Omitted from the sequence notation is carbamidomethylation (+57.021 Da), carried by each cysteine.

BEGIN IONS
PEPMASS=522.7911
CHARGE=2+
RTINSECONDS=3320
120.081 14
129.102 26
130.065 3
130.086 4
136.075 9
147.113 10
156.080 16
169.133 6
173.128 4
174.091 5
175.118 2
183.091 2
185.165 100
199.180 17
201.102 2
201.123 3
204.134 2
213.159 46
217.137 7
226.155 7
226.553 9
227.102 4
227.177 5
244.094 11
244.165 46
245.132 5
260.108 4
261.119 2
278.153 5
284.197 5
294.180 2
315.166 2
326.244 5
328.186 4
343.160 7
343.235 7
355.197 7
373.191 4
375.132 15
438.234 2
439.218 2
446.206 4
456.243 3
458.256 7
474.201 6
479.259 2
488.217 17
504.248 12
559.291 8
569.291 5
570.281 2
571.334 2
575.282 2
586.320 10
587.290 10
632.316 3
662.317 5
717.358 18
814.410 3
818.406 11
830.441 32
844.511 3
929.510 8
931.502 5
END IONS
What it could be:
#1 LLGVSAPEKM	0.90
Molecular formula: C46H81N11O14S | Theoretical neutral mass: 1043.5685 Da | Precursor mass error: -0.8 ppm | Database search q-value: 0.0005
Labelled peaks:
199.180 a2
227.177 b2
278.153 y2
284.197 b3
504.248 y4
575.282 y5
662.317 y6
818.406 y8

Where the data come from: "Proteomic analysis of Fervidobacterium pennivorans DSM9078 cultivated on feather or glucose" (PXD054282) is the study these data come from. Taxonomy: Fervidobacterium pennivorans DSM 9078. Protease for the digest: trypsin. Spectra from Orbitrap Exploris 480.